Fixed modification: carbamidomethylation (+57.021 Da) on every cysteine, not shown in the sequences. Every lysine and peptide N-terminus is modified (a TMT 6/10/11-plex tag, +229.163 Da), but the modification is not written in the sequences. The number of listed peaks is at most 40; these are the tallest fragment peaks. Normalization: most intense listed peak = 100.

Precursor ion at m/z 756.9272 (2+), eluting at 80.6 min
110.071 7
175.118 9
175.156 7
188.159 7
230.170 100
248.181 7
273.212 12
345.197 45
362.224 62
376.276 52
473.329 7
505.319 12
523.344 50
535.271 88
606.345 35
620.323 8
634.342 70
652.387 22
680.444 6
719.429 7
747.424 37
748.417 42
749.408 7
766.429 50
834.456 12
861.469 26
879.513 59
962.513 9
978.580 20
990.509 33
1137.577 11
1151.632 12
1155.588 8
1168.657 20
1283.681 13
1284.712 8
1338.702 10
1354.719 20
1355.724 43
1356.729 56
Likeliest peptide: DW(+3.99)VLNEFK, probability 0.90
Modified residues: oxidation to kynurenine on W2 | Error: +0.6 ppm | Bond coverage: 7 of 7 | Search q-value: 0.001 | Precursor neutral mass: 1511.840 Da | Stretches of unproven order: none
Peak annotations:
ion	m/z
intact tag	230.170
b1	345.197
y1	376.276
y2	523.344
b2	535.271
a3	606.345
b3	634.342
y3	652.387
a4	719.429
b4	747.424
parent-NH3++	748.417
y4-NH3	749.408
y4	766.429
b5	861.469
y5	879.513
a6	962.513
y6	978.580
b6	990.509
b7	1137.577
y7-NH3	1151.632
y7	1168.657

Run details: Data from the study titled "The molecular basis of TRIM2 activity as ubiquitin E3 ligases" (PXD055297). Organisms in this study: Homo sapiens and Mus musculus. Sample conditions: method: TMT isobaric labelling, high pH reversed-phase fractionation, nanoLC-MS/MS DDA; fraction: fraction 3. Digestion protease: trypsin. Fragmentation = HCD.